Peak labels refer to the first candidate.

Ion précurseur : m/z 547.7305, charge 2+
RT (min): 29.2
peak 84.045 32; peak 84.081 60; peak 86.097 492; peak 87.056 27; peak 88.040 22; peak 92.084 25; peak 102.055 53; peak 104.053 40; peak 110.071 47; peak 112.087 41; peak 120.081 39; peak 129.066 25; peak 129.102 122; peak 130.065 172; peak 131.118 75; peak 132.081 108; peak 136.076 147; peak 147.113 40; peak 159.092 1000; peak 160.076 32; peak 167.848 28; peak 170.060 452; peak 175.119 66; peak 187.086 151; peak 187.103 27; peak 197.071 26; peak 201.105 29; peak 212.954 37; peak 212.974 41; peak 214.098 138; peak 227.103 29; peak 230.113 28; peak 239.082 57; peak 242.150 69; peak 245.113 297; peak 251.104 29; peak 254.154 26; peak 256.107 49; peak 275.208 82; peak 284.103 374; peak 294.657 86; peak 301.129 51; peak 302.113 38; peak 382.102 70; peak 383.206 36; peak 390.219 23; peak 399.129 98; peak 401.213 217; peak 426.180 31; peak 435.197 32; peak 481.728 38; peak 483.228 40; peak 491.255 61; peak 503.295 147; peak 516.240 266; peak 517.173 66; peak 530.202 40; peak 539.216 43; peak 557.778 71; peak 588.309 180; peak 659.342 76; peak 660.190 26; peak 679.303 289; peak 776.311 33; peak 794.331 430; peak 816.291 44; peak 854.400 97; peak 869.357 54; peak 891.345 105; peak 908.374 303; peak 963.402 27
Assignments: imm E-H2O 84.045; imm N 87.056; imm D 88.040; imm E 102.055; imm R-NH3 112.087; imm Y 136.076; imm W 159.092; y2-H2O 227.103; y2 245.113; b2-NH3 284.103; b2 301.129; y3-H2O 383.206; b3-NH3 399.129; y3 401.213; int(YDR) 435.197; y4 516.240; precursor-NH3++ 539.216; y5 679.303; y6 794.331; y7-NH3 891.345; y7 908.374
Top hit: WNDYDRPE
ID confidence: 99%
Formula: C48H63N13O17; Theoretical neutral mass: 1093.4465 Da; Precursor mass error: -0.0 ppm; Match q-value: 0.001; Protein match: Acyl-coenzyme A synthetase ACSM1, mitochondrial (ACSM1, Q9BEA2); Species: Bos taurus; Residues the ladder does not order: P7-E8

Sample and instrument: Species of origin: Bos taurus. Proteins were subjected to digestion with trypsin. Measurements were performed with Q Exactive HF as the instrument.